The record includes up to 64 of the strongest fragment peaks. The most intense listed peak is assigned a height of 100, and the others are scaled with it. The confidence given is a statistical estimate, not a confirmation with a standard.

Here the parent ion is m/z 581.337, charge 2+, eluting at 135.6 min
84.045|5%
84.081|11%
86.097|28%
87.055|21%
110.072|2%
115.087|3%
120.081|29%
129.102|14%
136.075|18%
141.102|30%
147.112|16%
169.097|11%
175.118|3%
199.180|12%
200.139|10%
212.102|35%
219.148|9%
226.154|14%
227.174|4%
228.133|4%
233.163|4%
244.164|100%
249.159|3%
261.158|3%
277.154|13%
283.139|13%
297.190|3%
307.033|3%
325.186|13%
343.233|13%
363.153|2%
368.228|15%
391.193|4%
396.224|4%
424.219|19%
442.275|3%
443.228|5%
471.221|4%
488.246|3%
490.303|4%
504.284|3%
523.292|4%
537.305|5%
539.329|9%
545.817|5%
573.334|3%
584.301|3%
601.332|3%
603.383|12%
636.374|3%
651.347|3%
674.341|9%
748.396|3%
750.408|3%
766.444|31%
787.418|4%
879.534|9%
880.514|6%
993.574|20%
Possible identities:
  APNIYLFVPK, 0.99
Modifications: none; Chemical formula: C58H88N12O13; Intensity explained: 84%; Bond coverage: 9 of 9; Protein: Sterol esterase 1 (YEH1, Q07804); Protein's organism: Saccharomyces cerevisiae; Observed mass: 1160.659 Da; Residues the ladder does not order: none
Matched peaks:
immonium K-NH3	84.081
immonium L/I	86.097
immonium N	87.055
immonium F	120.081
y1-H2O	129.102
immonium Y	136.075
a2	141.102
y1	147.112
b2	169.097
internal NI-CO	200.139
internal PN	212.102
y2-H2O	226.154
internal NI	228.133
internal LF-CO	233.163
y2	244.164
internal IY-CO	249.159
internal LF	261.158
internal IY	277.154
b3	283.139
internal PNI	325.186
y3	343.233
a4	368.228
internal NIY	391.193
b4	396.224
internal YLF	424.219
internal PNIY	488.246
y4	490.303
internal YLFV	523.292
y9-NH3^2	537.305
y9^2	545.817
internal PNIYL	601.332
y5	603.383
internal PNIYLF	748.396
y6	766.444
y7	879.534
y8	993.574

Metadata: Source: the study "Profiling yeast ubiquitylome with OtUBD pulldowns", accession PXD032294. organism=Saccharomyces cerevisiae. Sample details: material: whole cell lysate, affinity pulldown eluate; medium: YPD; time: mid-exponential phase. enzyme=trypsin. Measured on Q Exactive.